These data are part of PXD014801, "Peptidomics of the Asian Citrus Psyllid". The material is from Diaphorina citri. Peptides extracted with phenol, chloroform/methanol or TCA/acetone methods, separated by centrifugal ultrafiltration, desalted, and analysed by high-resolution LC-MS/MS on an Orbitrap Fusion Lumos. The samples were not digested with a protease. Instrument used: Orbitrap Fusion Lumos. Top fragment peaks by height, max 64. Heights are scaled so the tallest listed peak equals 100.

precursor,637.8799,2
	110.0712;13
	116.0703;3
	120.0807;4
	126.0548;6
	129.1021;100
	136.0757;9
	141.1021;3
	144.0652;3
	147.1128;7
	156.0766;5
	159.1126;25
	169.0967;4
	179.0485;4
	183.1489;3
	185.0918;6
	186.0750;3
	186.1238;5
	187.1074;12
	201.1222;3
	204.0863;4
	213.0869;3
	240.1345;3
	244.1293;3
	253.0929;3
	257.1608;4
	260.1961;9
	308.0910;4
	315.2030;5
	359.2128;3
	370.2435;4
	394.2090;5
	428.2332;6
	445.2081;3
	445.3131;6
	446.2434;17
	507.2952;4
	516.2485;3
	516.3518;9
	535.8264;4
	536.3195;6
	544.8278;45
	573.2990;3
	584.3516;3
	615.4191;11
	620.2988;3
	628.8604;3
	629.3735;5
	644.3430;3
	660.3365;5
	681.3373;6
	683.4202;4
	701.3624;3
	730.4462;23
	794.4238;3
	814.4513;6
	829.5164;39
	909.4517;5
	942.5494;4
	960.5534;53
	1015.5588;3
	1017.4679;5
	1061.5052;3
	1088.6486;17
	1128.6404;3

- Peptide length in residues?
  12 residues long.

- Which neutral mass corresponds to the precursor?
  Mass (neutral) 1273.745 Da, computed as (m/z − 1.00728) × 2.

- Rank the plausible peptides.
  1. SVKMVDVAGKLK | confident, 99%

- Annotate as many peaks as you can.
  129.10 y1-H2O, 960.55 y9, 544.83 y10^2, 829.52 y8, 159.11 a2, 730.45 y7, 1088.65 y10, 446.24 b4, 187.11 b2, 615.42 y6, 516.35 y5, 260.20 y2, 147.11 y1, 428.23 b4-H2O, 445.31 y4, 536.32 y10-NH3^2, 315.20 b3, 186.12 int. GK, 660.34 b6, 942.55 y9-H2O, 370.24 int. AGKL, 535.83 y10-H2O^2, 257.16 int. AGK, 169.10 b2-H2O, 359.21 int. VKM, 1015.56 b10, 1128.64 b11, 445.21 int. MVDV